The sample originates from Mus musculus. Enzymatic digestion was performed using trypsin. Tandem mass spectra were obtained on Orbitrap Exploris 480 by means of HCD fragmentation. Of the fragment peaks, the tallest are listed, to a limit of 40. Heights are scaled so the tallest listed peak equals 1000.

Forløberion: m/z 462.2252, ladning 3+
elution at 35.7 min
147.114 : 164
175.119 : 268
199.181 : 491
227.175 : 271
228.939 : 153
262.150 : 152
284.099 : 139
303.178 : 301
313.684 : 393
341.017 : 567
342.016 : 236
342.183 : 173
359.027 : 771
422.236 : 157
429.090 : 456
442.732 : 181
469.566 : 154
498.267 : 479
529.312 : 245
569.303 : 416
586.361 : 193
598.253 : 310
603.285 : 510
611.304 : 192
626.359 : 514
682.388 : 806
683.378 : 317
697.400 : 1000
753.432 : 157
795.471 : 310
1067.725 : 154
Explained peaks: y1 at 175.119, y2 at 303.178, y5 at 603.285, y10++ at 611.304
Peptide call: YYRDLAGNEQR, fairly confident, 90%
Calculated monoisotopic mass: 1383.6531 Da
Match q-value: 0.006
Taxon: Mus musculus
Observed mass: 1383.654 Da
Order taken from the database: Y2-A6, G7-E9